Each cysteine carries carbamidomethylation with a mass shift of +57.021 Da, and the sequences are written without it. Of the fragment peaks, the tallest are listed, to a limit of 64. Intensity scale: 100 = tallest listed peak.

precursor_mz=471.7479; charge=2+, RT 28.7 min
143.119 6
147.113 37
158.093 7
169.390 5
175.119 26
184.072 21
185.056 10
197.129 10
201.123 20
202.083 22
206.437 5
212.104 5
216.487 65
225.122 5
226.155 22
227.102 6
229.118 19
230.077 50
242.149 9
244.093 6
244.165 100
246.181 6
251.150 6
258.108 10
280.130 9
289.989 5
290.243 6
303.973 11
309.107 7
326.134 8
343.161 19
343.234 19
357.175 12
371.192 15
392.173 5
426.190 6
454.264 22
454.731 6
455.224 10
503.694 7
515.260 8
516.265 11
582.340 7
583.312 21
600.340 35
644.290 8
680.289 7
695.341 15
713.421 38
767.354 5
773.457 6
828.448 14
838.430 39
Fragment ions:
147.113: y1
244.165: y2
343.234: y3
600.340: y5
713.421: y6
828.448: y7
230.077: b2
343.161: b3
226.155: y2-H2O
454.264: y4-H2O
583.312: y5-NH3
326.134: b3-NH3
202.083: a2
197.129: int. VP
201.123: int. DL-CO
229.118: int. DL
242.149: int. LQ
258.108: int. QE
357.175: int. DLQ
371.192: int. LQE
Proposed sequence: NDLQEVPK, firm
PTMs: none
Monoisotopic mass: 941.4818 Da
Error: -0.6 ppm
Explained intensity: 59%
Bond coverage: 6 of 7
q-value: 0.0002

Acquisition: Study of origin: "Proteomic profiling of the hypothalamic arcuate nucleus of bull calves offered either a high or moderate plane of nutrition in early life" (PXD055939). Derived from Bos taurus. The sample: material: hypothalamic arcuate nucleus. Digestion protease: trypsin. Instrument: Q Exactive HF, HCD.